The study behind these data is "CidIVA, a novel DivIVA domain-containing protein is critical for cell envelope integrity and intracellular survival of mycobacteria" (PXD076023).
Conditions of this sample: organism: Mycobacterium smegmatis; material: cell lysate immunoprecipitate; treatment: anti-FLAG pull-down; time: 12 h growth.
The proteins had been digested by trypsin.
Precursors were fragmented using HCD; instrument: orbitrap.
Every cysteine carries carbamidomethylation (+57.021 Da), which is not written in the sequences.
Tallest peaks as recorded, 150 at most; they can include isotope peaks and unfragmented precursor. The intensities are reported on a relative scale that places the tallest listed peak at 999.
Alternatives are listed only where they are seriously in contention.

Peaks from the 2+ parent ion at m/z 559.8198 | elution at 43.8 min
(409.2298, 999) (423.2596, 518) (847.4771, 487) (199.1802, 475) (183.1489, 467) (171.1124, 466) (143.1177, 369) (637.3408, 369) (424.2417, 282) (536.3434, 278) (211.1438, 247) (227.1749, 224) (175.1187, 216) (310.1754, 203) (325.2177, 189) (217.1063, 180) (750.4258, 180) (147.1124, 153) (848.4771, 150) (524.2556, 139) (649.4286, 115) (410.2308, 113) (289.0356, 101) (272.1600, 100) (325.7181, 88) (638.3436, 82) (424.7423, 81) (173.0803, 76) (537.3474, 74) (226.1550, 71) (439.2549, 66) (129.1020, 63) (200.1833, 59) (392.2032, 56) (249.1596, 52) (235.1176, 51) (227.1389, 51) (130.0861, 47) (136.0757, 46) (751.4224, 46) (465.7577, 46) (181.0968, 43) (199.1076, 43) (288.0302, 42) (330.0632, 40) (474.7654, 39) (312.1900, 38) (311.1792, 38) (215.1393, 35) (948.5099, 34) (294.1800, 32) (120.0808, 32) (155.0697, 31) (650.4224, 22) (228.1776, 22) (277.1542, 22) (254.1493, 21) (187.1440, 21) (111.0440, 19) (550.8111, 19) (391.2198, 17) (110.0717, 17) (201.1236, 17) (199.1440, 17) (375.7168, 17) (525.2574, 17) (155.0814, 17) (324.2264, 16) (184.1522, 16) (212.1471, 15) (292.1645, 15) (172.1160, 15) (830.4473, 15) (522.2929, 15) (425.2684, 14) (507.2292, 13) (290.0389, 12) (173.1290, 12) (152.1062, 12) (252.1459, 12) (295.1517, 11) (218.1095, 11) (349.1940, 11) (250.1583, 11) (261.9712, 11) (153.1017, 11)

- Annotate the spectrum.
  110.07  imm. H
143.12  a2
153.10  b2-H2O
171.11  b2
172.12  b2 isotope
175.12  y1
181.10  internal-TP-H2O
183.15  internal-PI-CO
184.15  internal-PI-CO isotope
187.14  internal-LT-CO
199.11  internal-TP
199.18  internal-II-CO
200.18  internal-II-CO isotope
211.14  internal-PI
212.15  internal-PI isotope
215.14  internal-LT
227.17  internal-II
228.18  internal-II isotope
235.12  internal-PH
254.15  b3-H2O
272.16  b3
294.18  internal-LTP-H2O
295.15  y2-NH3
312.19  internal-LTP
324.23  internal-PII
375.72  y6++
391.22  y3-H2O
392.20  y3-NH3
409.23  y3
410.23  y3 isotope
424.24  y7++
424.74  y7++ isotope
439.25  internal-PIID
465.76  y8-H2O++
474.77  y8++
507.23  y4-NH3
524.26  y4
525.26  y4 isotope
550.81  p-H2O++
637.34  y5
638.34  y5 isotope
750.43  y6
751.42  y6 isotope
830.45  y7-NH3
847.48  y7
848.48  y7 isotope

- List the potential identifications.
  GLTPIIDPHR
How sure: 99%

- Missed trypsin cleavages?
  No, none.